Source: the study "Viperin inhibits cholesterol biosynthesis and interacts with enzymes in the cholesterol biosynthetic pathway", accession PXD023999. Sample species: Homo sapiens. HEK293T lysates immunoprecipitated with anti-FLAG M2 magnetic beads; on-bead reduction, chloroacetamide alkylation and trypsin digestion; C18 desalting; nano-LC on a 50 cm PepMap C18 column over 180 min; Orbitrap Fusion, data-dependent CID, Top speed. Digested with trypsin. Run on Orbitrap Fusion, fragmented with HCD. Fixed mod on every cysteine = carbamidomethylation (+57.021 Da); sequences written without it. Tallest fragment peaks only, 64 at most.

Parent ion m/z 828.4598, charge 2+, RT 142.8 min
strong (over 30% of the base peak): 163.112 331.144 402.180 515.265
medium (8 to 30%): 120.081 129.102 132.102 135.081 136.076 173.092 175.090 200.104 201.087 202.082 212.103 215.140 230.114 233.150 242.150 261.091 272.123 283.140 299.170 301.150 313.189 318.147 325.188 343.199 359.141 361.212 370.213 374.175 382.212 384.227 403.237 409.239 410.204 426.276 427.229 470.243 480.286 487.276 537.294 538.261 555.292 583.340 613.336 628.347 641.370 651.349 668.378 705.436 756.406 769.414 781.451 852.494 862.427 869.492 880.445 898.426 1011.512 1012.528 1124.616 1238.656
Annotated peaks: 132.102 [y_1], 233.150 [y_2], 361.212 [y_3], 331.144 [b_3], 402.180 [b_4], 515.265 [b_5], 628.347 [b_6], 756.406 [b_7], 869.492 [b_8], 215.140 [y_2-H2O], 343.199 [y_3-H2O], 769.414 [y_7-H2O], 175.090 [a_2], 299.170 [internal-QGL], 313.189 [internal-QAL], 427.229 [internal-IQQG]
Likeliest peptide: AMQALLQIQQGLQTL (99%)
Modified residues: none; Elemental formula: C72H126N20O22S; Calculated mass: 1654.9076 Da; Precursor mass error: -1.6 ppm; Explained intensity: 32%; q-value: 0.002; Neutral mass: 1654.905 Da; Termini: one end was not made by the enzyme